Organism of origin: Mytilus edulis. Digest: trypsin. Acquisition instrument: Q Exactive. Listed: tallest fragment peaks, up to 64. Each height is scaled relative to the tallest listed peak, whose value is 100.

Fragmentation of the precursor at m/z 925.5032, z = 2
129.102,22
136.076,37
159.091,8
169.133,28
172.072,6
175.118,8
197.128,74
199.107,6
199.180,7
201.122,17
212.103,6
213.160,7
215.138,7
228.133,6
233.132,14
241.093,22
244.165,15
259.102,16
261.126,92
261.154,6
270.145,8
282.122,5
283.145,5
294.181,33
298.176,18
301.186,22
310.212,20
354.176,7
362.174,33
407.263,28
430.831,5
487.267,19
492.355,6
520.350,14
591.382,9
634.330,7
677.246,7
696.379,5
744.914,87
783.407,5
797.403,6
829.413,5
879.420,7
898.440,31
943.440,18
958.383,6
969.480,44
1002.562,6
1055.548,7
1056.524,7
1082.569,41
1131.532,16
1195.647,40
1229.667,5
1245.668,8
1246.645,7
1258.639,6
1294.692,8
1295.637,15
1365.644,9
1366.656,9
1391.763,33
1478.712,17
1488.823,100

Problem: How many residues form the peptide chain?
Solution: 16 residues in total.

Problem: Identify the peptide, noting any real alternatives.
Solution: M[Oxidation]LTPPVLLATYFWGPK - 0.99

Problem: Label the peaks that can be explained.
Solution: 244.17 y2, 301.19 y3, 487.27 y4, 634.33 y5, 797.40 y6, 898.44 y7, 969.48 y8, 1082.57 y9, 1195.65 y10, 1391.76 y12, 1488.82 y13, 744.91 y13++, 261.13 b2, 362.17 b3, 129.10 y1-H2O, 197.13 b2-CH4SO, 298.18 b3-CH4SO, 233.13 a2, 199.11 int(TP), 213.16 int(VL), 215.14 int(LT), 294.18 int(PPV), 310.21 int(PVL), 407.26 int(PPVL), 520.35 int(PPVLL), 591.38 int(PPVLLA), 136.08 imm. Y, 159.09 imm. W